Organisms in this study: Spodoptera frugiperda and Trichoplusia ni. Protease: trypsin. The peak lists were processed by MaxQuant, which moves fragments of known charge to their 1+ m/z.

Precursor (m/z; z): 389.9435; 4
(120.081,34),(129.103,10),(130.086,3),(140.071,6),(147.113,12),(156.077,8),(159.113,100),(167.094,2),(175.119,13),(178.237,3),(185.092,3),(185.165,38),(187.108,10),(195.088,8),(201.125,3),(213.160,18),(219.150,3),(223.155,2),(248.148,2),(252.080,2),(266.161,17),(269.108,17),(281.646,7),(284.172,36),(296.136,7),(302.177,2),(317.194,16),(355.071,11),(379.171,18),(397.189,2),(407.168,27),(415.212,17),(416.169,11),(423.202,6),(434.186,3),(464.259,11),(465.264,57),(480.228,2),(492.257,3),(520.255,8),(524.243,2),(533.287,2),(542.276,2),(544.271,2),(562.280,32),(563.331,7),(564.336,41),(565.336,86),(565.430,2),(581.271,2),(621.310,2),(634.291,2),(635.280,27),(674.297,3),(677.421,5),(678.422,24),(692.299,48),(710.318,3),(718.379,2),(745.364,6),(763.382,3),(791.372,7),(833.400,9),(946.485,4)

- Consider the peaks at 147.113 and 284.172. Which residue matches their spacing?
  The residue matching the gap of 137.059 is histidine (H), residue mass 137.059.

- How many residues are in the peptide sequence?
  14 residues.

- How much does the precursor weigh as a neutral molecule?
  Applying (m/z − 1.00728) × 4 yields 1555.745 Da.

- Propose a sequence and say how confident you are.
  1) SVETGHLDGVFMHK	0.99

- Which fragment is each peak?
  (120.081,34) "immonium F",(129.103,10) "y1-H2O",(130.086,3) "y1-NH3",(140.071,6) "?",(147.113,12) "y1",(156.077,8) "?",(159.113,100) "a2",(167.094,2) "?",(175.119,13) "?",(178.237,3) "?",(185.092,3) "?",(185.165,38) "?",(187.108,10) "b2",(195.088,8) "?",(201.125,3) "?",(213.160,18) "?",(219.150,3) "?",(223.155,2) "?",(248.148,2) "?",(252.080,2) "?",(266.161,17) "y2-H2O",(269.108,17) "?",(281.646,7) "y4²⁺",(284.172,36) "y2",(296.136,7) "internal TGH",(302.177,2) "?",(317.194,16) "?",(355.071,11) "?",(379.171,18) "?",(397.189,2) "?",(407.168,27) "?",(415.212,17) "y3",(416.169,11) "?",(423.202,6) "internal GHLD",(434.186,3) "?",(464.259,11) "?",(465.264,57) "?",(480.228,2) "?",(492.257,3) "?",(520.255,8) "?",(524.243,2) "?",(533.287,2) "?",(542.276,2) "y9²⁺",(544.271,2) "y4-H2O",(562.280,32) "y4",(563.331,7) "?",(564.336,41) "?",(565.336,86) "?",(565.430,2) "?",(581.271,2) "?",(621.310,2) "y11²⁺",(634.291,2) "?",(635.280,27) "?",(674.297,3) "?",(677.421,5) "?",(678.422,24) "?",(692.299,48) "?",(710.318,3) "?",(718.379,2) "y6",(745.364,6) "?",(763.382,3) "?",(791.372,7) "?",(833.400,9) "y7",(946.485,4) "y8"

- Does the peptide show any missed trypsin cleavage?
  None were missed.

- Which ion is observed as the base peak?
  The m/z 159.113 peak is a2, meaning the first 2 residues (SV), charge 1+, minus CO.

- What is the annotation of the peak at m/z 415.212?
  The m/z 415.212 peak is y3, meaning the last 3 residues (MHK), charge 1+.

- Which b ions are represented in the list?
  b2.